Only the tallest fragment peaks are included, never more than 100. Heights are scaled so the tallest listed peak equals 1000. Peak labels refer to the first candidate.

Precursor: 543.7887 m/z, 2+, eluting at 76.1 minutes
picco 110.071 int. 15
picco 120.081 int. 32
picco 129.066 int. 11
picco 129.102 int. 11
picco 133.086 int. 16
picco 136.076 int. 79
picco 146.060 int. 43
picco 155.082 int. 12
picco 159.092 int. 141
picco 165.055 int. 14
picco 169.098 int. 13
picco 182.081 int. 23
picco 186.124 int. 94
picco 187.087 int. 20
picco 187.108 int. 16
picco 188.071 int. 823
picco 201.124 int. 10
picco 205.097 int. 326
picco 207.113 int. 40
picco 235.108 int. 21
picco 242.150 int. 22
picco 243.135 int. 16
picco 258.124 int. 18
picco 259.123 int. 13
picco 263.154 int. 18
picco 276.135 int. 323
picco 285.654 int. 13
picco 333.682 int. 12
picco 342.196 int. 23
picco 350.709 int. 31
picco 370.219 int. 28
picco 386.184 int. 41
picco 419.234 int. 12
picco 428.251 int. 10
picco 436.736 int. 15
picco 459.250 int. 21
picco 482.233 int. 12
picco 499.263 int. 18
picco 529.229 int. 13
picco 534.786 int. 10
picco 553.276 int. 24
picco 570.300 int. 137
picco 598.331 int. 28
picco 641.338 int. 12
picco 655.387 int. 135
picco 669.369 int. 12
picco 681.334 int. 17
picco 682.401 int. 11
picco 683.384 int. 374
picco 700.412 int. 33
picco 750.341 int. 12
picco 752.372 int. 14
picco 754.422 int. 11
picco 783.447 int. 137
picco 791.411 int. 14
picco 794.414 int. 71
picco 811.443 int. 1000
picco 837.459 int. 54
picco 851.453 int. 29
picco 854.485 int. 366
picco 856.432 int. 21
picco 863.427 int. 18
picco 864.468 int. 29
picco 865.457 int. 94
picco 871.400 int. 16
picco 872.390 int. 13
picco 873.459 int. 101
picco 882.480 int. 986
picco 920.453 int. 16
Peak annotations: 205.10: y1, 276.14: y2, 873.46: y7, 370.22: b3, 499.26: b4, 570.30: b5, 285.65: b5^2, 683.38: b6, 342.20: b6^2, 811.44: b7, 882.48: b8, 187.09: y1-18, 258.12: y2-18, 386.18: y3-18, 856.43: y7-17, 482.23: b4-17, 553.28: b5-17, 333.68: b6-17^2, 794.41: b7-17, 864.47: b8-18, 865.46: b8-17, 186.12: a2, 655.39: a6, 783.45: a7, 854.49: a8, 534.79: precursor-18^2, 242.15: internal-LQ, 159.09: imm(W)
Peptide: NVREALQAW
Confidence: 0.99
Modified residues: none
Theoretical neutral mass: 1085.5618 Da
Precursor mass error: +1.0 ppm
Cleavages seen: 7 of 8
Protein: Menin (MEN1, O00255)
Species: Homo sapiens
Order taken from the database: N1-V2

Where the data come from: The specimen is from Homo sapiens. Conditions of this sample: material: primary tumor tissue (large intestine); clinical group: colorectal adenocarcinoma; extract: HLA class I peptides (W6/32 immunoprecipitation). Was there a digestion step? No, the peptides were measured without protease treatment. The measurements were made on Orbitrap Ascend.